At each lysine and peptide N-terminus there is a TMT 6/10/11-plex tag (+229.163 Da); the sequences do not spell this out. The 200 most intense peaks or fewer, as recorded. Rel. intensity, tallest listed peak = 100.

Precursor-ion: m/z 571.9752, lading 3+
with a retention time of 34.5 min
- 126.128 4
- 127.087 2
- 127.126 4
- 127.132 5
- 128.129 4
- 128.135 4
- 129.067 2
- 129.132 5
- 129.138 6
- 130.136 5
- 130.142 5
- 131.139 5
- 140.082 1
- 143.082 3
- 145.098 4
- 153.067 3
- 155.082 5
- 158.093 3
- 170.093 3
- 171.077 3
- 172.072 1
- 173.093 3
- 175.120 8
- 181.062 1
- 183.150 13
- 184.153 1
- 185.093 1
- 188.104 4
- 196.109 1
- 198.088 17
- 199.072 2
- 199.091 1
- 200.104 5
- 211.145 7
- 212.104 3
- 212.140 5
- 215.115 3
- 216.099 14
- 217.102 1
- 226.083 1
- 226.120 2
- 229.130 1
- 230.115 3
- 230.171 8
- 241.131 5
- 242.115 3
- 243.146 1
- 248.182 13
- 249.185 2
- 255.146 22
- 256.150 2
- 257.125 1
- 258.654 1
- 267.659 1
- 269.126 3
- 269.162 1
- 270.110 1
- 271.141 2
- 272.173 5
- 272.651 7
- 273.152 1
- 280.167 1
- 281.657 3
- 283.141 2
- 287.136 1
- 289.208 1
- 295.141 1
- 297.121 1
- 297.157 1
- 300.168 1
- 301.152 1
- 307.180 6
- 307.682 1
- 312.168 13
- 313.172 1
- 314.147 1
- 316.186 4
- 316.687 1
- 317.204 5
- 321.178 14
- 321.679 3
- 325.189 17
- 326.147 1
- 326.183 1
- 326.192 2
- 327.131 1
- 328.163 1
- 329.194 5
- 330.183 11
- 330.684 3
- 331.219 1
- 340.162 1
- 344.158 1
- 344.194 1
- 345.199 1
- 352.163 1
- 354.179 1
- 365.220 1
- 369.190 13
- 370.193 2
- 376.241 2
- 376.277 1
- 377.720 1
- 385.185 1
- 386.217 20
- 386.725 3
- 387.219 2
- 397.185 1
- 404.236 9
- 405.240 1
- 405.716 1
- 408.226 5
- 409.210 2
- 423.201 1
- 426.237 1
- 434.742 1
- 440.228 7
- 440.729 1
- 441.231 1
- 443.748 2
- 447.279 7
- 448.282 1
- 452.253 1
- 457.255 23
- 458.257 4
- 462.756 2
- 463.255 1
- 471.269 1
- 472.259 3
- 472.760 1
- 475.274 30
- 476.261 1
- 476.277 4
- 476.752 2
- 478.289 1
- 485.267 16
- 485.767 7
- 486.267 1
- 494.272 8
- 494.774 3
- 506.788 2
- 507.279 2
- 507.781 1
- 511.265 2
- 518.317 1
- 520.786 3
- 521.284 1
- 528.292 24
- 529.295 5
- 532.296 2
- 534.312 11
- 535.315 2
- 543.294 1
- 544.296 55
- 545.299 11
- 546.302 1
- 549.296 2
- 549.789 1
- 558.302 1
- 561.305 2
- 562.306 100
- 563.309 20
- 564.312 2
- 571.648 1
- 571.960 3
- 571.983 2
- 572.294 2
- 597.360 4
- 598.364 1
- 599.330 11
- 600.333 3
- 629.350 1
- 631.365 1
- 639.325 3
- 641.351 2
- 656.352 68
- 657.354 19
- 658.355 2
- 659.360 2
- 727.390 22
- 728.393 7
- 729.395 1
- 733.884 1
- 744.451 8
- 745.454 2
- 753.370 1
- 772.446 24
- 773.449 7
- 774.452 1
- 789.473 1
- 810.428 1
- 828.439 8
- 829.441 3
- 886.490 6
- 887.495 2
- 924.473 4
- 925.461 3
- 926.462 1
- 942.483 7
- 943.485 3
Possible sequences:
1) SSASPLNTAGAAAGGPR, probability 99%
Formula: C68[13C]4H121N22[15N]O25
Bond coverage: 15 of 16
Observed mass: 1712.904 Da
Order not shown by the fragments: P5-L6
Explained peaks:
* 126.128 = reporter ion
* 127.087 = internal GP-CO
* 127.126 = reporter ion
* 127.132 = reporter ion
* 128.129 = reporter ion
* 128.135 = reporter ion
* 129.067 = internal AG
* 129.132 = reporter ion
* 129.138 = reporter ion
* 130.136 = reporter ion
* 130.142 = reporter ion
* 131.139 = reporter ion
* 143.082 = internal AA
* 145.098 = internal TA-CO
* 155.082 = internal GP
* 158.093 = y1-NH3
* 173.093 = internal TA
* 175.120 = y1
* 183.150 = internal PL-CO
* 184.153 = internal PL-CO 13C
* 185.093 = internal SP
* 188.104 = internal NT-CO
* 198.088 = internal NT-H2O
* 199.091 = internal NT-H2O 13C
* 200.104 = internal AGA
* 211.145 = internal PL
* 212.104 = internal GGP
* 216.099 = internal NT
* 217.102 = internal NT 13C
* 229.130 = y5++
* 230.115 = internal TAG
* 230.171 = tag ion
* 255.146 = y2-NH3
* 256.150 = y2-NH3 13C
* 257.125 = internal AAGG
* 269.126 = internal NTA-H2O
* 271.141 = internal AGAA
* 272.173 = y2
* 283.141 = internal AGGP
* 287.136 = internal NTA
* 289.208 = a1
* 300.168 = y7++
* 301.152 = internal TAGA
* 312.168 = y3-NH3
* 313.172 = y3-NH3 13C
* 317.204 = b1
* 325.189 = internal PLN
* 326.192 = internal PLN 13C
* 329.194 = y3
* 344.158 = internal NTAG
* 369.190 = y4-NH3
* 370.193 = y4-NH3 13C
* 376.241 = a2
* 386.217 = y4
* 387.219 = y4 13C
* 404.236 = b2
* 405.240 = b2 13C
* 405.716 = y10-H2O++
* 426.237 = internal PLNT
* 440.228 = y5-NH3
* 441.231 = y5-NH3 13C
* 447.279 = a3
* 448.282 = a3 13C
* 457.255 = y5
* 458.257 = y5 13C
* 475.274 = b3
* 476.277 = b3 13C
* 511.265 = y6-NH3
* 528.292 = y6
* 529.295 = y6 13C
* 534.312 = a4
* 535.315 = a4 13C
* 544.296 = b4-H2O
* 545.299 = b4-H2O 13C
* 546.302 = b4-H2O 13C2
* 562.306 = b4
* 563.309 = b4 13C
* 564.312 = b4 13C2
* 599.330 = y7
* 600.333 = y7 13C
* 639.325 = y8-NH3
* 641.351 = b5-H2O
* 656.352 = y8
* 657.354 = y8 13C
* 658.355 = y8 13C2
* 727.390 = y9
* 728.393 = y9 13C
* 729.395 = y9 13C2
* 744.451 = a6
* 745.454 = a6 13C
* 772.446 = b6
* 773.449 = b6 13C
* 774.452 = b6 13C2
* 810.428 = y10-H2O
* 828.439 = y10
* 829.441 = y10 13C
* 886.490 = b7
* 887.495 = b7 13C
* 924.473 = y11-H2O
* 925.461 = y11-NH3
* 926.462 = y11-NH3 13C
* 942.483 = y11
* 943.485 = y11 13C

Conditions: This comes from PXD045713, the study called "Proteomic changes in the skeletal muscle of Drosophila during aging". Material from Drosophila melanogaster was analysed. Peptides were generated by digestion with trypsin. Precursors were fragmented using HCD; instrument: Orbitrap Fusion.